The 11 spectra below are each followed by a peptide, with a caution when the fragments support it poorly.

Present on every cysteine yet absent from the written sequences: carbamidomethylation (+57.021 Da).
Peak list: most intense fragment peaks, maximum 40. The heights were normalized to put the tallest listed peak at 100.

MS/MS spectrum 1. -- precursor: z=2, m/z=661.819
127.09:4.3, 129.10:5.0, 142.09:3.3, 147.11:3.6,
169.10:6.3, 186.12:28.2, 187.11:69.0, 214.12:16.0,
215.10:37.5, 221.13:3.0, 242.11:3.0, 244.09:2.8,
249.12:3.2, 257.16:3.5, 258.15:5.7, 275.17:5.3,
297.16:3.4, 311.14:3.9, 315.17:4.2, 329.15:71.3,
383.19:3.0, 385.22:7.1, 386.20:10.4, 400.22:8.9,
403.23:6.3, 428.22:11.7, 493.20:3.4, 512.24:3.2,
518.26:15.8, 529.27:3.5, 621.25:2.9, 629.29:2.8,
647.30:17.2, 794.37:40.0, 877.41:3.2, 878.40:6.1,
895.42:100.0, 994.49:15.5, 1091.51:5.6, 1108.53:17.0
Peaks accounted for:
895.42: y7
329.15: b3
187.11: a2
794.37: y6
215.10: b2
186.12: int. VN-28
647.30: y5
1108.53: y9
214.12: int. VN
518.26: y4
994.49: y8
428.22: b4
386.20: y3-17
400.22: a4
385.22: y3-18
403.23: y3
878.40: y7-17
258.15: y2-17
1091.51: y9-17
275.17: y2
129.10: y1-18
315.17: int. NVT
311.14: b3-18
147.11: y1
257.16: y2-18
529.27: b5
297.16: int. NVT-18
493.20: int. TFED
877.41: y7-18
512.24: b5-17
249.12: int. TF
221.13: int. TF-28
629.29: y5-18
244.09: int. DQ
Shortlist:
  DVNVTFEDQQK, 99%

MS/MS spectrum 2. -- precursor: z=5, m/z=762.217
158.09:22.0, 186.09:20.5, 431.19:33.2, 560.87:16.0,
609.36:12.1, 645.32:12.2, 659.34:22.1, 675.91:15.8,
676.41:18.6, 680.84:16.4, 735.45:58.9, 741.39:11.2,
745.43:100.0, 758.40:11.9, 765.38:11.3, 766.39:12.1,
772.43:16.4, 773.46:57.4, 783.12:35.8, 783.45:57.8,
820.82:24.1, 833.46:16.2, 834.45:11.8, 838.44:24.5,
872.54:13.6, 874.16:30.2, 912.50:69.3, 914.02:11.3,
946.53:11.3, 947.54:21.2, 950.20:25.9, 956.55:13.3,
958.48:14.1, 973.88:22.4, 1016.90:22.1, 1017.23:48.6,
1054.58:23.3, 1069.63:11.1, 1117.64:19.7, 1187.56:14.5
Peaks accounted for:
745.43: y19(3+)
912.50: y23(3+)
735.45: y12(2+)
783.45: y20(3+)+i
1017.23: y26(3+)+i
783.12: y20(3+)
431.19: b5
874.16: y22(3+)
950.20: y24(3+)
820.82: y21(3+)
1054.58: y27(3+)
973.88: y25(3+)
1016.90: y26(3+)
158.09: a2
186.09: b2
1117.64: y19(2+)
958.48: b10
645.32: b7
758.40: b8
Shortlist:
  NASGTTLLEALDCILPPTRPTDKPLRLPLQDVYK isolated at M+1, 90%

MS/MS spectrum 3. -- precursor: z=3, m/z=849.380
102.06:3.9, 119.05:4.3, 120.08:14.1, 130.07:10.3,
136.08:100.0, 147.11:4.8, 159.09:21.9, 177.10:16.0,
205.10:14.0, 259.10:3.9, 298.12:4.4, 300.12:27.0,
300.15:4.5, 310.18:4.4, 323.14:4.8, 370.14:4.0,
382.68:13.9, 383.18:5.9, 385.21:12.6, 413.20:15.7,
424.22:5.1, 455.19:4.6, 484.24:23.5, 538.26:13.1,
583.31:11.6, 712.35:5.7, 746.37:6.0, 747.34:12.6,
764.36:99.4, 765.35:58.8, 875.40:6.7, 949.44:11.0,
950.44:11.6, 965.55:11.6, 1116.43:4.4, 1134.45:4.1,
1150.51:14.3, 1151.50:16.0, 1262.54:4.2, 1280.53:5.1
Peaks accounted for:
136.08: imm. Y
764.36: y6
300.12: int. PSD
159.09: imm. W
1151.50: y10+i
413.20: int. PSDI
1150.51: y10
120.08: imm. F
382.68: y6(2+)
538.26: y4
747.34: y6-17
950.44: y8+i
949.44: y8
875.40: y7-17
424.22: y3
147.11: y1
310.18: y2
1262.54: y11-17
102.06: imm. E
259.10: int. SNG
Shortlist:
  (+43.01)-FYPSDISVEWESNGQPENNYK, 90%

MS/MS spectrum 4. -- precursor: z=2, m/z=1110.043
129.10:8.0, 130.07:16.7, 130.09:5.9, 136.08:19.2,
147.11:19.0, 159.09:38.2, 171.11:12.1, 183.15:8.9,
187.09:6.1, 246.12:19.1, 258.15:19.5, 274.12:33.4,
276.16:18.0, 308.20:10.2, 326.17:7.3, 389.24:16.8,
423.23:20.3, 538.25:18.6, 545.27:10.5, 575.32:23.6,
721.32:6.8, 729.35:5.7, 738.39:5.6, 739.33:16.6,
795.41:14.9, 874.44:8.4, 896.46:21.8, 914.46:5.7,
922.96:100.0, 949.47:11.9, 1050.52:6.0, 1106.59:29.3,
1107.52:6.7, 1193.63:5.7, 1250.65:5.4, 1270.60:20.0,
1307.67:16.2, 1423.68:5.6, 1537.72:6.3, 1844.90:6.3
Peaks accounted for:
922.96: y17(2+)
159.09: imm. W
274.12: b2
1106.59: y9
575.32: y4
896.46: y7
423.23: int. PPLD
258.15: y2-18
136.08: imm. Y
246.12: a2
147.11: y1
538.25: int. PPLDN(+0.98)
276.16: y2
389.24: y3
1307.67: y12
795.41: y6
308.20: int. PPL
874.44: y16(2+)
129.10: y1-18
326.17: int. PLD
1537.72: y14
1844.90: y17
130.09: y1-17
914.46: y17-17(2+)
1193.63: y10
738.39: y5
1250.65: y11
Shortlist:
  SWTPPLDN(+0.98)GGSPITGYWLEK, 99%

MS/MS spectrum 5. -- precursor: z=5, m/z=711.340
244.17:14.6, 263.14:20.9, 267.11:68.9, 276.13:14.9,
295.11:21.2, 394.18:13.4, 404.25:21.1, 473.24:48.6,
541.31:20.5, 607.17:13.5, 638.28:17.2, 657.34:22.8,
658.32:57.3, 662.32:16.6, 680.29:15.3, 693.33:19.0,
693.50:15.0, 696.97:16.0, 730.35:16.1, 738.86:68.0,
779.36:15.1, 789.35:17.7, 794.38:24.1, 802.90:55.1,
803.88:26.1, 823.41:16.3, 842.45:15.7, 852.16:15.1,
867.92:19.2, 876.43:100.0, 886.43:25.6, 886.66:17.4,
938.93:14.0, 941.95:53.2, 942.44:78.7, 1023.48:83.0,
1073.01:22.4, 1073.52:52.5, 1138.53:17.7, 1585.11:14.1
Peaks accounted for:
876.43: y15(2+)
1023.48: y17(2+)
942.44: y16(2+)+i
267.11: int. YM-28
738.86: y13(2+)
658.32: b6
802.90: y14(2+)
941.95: y16(2+)
1073.52: y18(2+)+i
473.24: int. DPFI
886.43: b8
794.38: y14-17(2+)
657.34: y12(2+)
1073.01: y18(2+)
295.11: int. YM
404.25: y4
263.14: int. VY
541.31: y5
867.92: y15-17(2+)
1138.53: y19(2+)
730.35: y13-17(2+)
276.13: int. FQ
394.18: int. YMV
Shortlist:
  AINDPFIDLNYMVYMFQYDSTHGKFHGTVK isolated at M+1, 60%
  AINDPFIDLN(+0.98)YMVYMFQYDSTHGKFHGTVK, 30%

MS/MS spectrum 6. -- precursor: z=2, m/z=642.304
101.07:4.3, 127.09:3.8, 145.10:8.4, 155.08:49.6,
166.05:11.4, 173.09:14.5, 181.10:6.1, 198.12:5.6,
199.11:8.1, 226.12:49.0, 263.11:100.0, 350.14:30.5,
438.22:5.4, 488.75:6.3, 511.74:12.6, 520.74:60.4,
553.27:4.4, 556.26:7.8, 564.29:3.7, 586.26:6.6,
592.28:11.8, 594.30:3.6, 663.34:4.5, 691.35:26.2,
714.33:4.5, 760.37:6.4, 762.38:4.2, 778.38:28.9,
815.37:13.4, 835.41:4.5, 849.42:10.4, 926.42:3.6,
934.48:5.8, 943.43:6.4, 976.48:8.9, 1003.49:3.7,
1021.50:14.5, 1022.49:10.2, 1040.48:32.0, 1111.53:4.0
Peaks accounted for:
263.11: y2
520.74: y9(2+)
155.08: b2-18
226.12: b3-18
1040.48: y9
350.14: y3
691.35: int. PQTQHV
173.09: b2
1021.50: b10
815.37: y7
511.74: y9-18(2+)
592.28: int. PQTQH
166.05: y1
976.48: y9-64
145.10: a2
199.11: y2-64
556.26: y10(2+)
586.26: y5
943.43: y8
488.75: y9-64(2+)
934.48: b9
714.33: y6
835.41: b8
101.07: imm. Q
1111.53: y10
1003.49: b10-18
Shortlist:
  ATAPQTQHVSPM(+15.99), 99%

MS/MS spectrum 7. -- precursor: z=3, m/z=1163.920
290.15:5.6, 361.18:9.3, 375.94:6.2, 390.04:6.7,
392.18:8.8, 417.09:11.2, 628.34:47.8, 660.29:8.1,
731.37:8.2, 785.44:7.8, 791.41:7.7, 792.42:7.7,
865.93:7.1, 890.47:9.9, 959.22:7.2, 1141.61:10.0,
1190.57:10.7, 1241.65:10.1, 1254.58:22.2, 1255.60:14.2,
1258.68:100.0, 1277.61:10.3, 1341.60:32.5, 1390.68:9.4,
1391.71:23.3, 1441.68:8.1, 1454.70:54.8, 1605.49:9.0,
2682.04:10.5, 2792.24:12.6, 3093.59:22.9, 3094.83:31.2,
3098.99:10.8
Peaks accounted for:
1454.70: y14
628.34: y6
1341.60: y13
1254.58: y12
1277.61: y13-64
1241.65: b10-18
361.18: y3
392.18: int. DLY
792.42: y7+i
791.41: y7
290.15: y2
Shortlist:
  IMKCDVDIRKDLYANTVLSGGTTM(+15.99)YPGIADR, 60%

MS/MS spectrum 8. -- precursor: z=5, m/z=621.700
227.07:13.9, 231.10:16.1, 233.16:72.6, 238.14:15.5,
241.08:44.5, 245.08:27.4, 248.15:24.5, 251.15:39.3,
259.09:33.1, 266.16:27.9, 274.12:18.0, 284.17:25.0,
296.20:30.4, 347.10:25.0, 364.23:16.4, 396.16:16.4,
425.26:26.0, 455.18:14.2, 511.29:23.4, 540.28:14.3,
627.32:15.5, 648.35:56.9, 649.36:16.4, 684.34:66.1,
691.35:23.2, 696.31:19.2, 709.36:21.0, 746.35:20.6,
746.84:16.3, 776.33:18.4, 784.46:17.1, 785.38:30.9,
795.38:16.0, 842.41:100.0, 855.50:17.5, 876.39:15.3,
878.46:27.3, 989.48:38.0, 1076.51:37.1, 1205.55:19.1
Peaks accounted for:
842.41: y8
684.34: y6
989.48: y9
1076.51: y10
785.38: y7
425.26: y3
347.10: int. CGE
696.31: y13(2+)
1205.55: y11
776.33: y14(2+)
627.32: y5
876.39: y16(2+)
540.28: y4
Shortlist:
  KFFGNLMDASKLSLCGEESFGTGSDHIR isolated at M+1, 90%

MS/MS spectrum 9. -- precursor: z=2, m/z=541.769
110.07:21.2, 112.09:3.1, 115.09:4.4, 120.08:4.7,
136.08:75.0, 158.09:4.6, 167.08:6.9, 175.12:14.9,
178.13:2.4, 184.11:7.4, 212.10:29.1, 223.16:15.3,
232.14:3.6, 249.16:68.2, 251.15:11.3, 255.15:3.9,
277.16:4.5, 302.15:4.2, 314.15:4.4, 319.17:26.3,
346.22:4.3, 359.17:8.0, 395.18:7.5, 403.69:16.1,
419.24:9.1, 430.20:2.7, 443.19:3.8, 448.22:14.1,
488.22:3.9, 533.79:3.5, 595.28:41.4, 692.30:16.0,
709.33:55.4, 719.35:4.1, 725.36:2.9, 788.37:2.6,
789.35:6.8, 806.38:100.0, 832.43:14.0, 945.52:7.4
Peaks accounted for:
806.38: y7
136.08: imm. Y
249.16: a2
709.33: y6
595.28: y5
212.10: int. PN
319.17: y3
403.69: y7(2+)
692.30: y6-17
175.12: y1
448.22: y4
359.17: int. PNF
395.18: y7-17(2+)
184.11: int. PN-28
789.35: y7-17
120.08: imm. F
158.09: y1-17
277.16: b2
302.15: y3-17
488.22: int. PNFE
232.14: y2
112.09: imm. R-17
430.20: y4-18
788.37: y7-18
Shortlist:
  YIPNFESGR, 99%

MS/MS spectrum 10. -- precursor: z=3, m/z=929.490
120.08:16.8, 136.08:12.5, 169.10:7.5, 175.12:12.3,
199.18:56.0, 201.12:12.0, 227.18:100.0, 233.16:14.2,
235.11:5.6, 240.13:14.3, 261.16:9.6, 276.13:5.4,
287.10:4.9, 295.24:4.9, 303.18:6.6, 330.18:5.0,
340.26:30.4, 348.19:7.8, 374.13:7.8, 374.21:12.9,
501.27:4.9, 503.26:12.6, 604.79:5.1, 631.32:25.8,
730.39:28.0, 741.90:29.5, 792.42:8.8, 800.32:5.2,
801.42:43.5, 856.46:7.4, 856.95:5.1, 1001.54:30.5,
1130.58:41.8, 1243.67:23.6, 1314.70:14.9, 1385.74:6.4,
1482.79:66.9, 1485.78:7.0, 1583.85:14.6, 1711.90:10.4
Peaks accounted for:
227.18: b2
1482.79: y14
199.18: a2
1130.58: y10
1001.54: y9
340.26: b3
741.90: y14(2+)
1243.67: y11
120.08: imm. F
1314.70: y12
1583.85: y15
240.13: int. PAA
233.16: int. LF-28
1711.90: y17
261.16: int. LF
792.42: y15(2+)
348.19: int. LFS
169.10: int. PA
856.46: y17(2+)
1385.74: y13
235.11: int. FS
330.18: int. LFS-18
501.27: y9(2+)
287.10: int. DGN
Shortlist:
  LLLFSDGNSQGATPAAIEKAVQ(+0.98)EAQRA, 60%
  LLLFSDGNSQGATPAAIEKAVQEAQ(+0.98)RA, 30%

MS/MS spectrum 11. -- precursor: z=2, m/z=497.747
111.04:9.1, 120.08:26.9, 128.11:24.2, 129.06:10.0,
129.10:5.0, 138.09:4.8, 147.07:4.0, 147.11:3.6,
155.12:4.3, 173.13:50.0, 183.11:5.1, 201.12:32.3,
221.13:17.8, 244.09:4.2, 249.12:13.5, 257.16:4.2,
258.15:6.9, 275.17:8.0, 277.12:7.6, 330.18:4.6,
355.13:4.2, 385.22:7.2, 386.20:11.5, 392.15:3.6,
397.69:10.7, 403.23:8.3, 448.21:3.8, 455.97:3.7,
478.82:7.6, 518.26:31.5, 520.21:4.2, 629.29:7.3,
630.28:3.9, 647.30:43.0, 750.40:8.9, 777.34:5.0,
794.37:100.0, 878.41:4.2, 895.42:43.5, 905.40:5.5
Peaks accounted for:
794.37: y6
173.13: a2
895.42: y7
647.30: y5
201.12: b2
518.26: y4
120.08: imm. F
221.13: int. TF-28
249.12: int. TF
386.20: y3-17
397.69: y6(2+)
403.23: y3
275.17: y2
277.12: int. FE
629.29: y5-18
385.22: y3-18
258.15: y2-17
183.11: b2-18
129.10: y1-18
777.34: y6-17
330.18: b3-18
244.09: int. DQ
520.21: int. FEDQ
257.16: y2-18
448.21: y7(2+)
392.15: int. FED
147.11: y1
Shortlist:
  VTFEDQQK, 99%

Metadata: In terms of species, the sample is from Homo sapiens. Precursor fragmentation: HCD.